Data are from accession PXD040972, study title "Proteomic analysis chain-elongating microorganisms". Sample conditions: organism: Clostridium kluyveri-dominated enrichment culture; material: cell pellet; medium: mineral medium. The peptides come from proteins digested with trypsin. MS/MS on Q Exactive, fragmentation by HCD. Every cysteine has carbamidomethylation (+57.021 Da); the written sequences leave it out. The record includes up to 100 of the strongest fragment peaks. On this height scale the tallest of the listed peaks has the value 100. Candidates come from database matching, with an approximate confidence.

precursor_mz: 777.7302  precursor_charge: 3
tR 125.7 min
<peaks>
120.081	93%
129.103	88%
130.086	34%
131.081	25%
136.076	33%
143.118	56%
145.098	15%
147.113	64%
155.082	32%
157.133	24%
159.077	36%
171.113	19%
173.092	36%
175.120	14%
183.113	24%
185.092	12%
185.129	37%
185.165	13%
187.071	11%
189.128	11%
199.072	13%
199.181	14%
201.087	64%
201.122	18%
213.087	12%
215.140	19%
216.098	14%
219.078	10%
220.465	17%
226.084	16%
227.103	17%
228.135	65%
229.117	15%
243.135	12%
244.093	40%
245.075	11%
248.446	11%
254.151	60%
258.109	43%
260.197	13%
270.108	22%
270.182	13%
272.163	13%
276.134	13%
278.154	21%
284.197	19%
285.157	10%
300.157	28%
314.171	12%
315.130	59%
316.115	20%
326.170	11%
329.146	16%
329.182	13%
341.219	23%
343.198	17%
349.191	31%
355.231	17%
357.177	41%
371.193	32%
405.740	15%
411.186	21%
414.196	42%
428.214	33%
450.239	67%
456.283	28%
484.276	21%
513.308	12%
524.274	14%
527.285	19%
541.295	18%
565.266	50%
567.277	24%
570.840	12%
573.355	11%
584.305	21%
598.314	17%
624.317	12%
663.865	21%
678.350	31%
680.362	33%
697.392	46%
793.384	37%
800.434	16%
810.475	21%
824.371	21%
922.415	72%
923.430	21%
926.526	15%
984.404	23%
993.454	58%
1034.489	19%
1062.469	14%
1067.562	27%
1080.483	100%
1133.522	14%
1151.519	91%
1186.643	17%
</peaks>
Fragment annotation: y10 1080.483 | y11 1151.519 | y1-H2O 129.103 | y8 922.415 | y4 450.239 | b2 228.135 | y1 147.113 | internal IAS-H2O 254.151 | internal NEA 315.130 | y9 993.454 | y5 565.266 | b7 697.392 | internal AEG 258.109 | internal NEAV 414.196 | b3 357.177 | y7 793.384 | y1-NH3 130.086 | b7-NH3 680.362 | b4 428.214 | internal LAEG 371.193 | y3 349.191 | y6 678.350 | internal EAV 300.157 | b11 1067.562 | b6-NH3 567.277 | internal AVGI 341.219 | b8 810.475 | b6 584.305 | b4-NH3 411.186 | y2 278.154 | internal AED 316.115 | b5 527.285 | internal GIL 284.197 | internal IASA 343.198 | y11-H2O 1133.522 | y10-H2O 1062.469 | internal VGI 270.182 | internal IAS 272.163 | a3 329.182 | internal LAE 314.171
Candidates:
1. INEAVGILAEGIASAEDIDTAMK - secure, 99%
PTMs: none; Molecular formula: C99H167N25O37S; Monoisotopic mass: 2330.1675 Da; Precursor mass error: +0.5 ppm; Intensity explained: 56%; Bonds covered: 19 of 22; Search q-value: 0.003